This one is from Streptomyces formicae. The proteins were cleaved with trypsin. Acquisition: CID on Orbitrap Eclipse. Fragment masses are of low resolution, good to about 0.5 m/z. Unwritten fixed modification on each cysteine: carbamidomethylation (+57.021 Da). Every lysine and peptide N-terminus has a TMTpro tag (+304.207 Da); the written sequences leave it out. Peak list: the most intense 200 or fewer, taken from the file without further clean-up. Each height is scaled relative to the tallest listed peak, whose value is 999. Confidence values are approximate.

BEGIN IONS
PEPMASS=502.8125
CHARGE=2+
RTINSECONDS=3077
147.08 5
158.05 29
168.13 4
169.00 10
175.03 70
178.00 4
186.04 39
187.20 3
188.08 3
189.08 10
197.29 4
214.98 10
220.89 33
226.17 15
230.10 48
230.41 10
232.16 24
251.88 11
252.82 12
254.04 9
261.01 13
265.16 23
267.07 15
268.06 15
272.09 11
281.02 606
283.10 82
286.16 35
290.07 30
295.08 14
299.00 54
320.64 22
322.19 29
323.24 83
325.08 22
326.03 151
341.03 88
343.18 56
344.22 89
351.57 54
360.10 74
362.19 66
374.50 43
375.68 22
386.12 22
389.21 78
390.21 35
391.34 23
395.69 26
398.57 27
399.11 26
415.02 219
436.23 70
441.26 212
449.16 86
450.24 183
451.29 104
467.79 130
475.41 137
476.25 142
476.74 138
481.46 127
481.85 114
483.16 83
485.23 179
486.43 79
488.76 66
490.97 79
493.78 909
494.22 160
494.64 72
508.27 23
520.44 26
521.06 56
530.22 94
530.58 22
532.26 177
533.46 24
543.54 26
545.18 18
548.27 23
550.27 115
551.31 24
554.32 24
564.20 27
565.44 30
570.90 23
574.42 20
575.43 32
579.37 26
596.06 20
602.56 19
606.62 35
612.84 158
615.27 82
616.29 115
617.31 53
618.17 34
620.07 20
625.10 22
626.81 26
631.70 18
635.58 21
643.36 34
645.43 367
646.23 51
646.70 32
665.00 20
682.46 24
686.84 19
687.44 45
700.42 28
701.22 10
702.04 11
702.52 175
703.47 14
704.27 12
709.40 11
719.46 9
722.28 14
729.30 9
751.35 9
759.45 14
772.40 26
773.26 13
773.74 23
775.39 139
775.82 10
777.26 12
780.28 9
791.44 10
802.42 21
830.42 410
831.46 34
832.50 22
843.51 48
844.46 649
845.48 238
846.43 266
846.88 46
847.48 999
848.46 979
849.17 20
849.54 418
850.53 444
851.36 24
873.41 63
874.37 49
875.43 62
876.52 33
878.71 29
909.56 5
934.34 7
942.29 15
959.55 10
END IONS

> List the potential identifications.
GLGLGQR (strong, 95%)

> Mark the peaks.
m/z 175.03: y1
m/z 286.16: y2-NH3
m/z 360.10: y3
m/z 362.19: b1
m/z 475.41: b2
m/z 493.78: precursor-H2O^2+
m/z 530.22: y5
m/z 532.26: b3
m/z 533.46: b3 iso1
m/z 643.36: y6
m/z 645.43: b4
m/z 702.52: b5
m/z 703.47: b5 iso1
m/z 830.42: b6
m/z 831.46: b6 iso1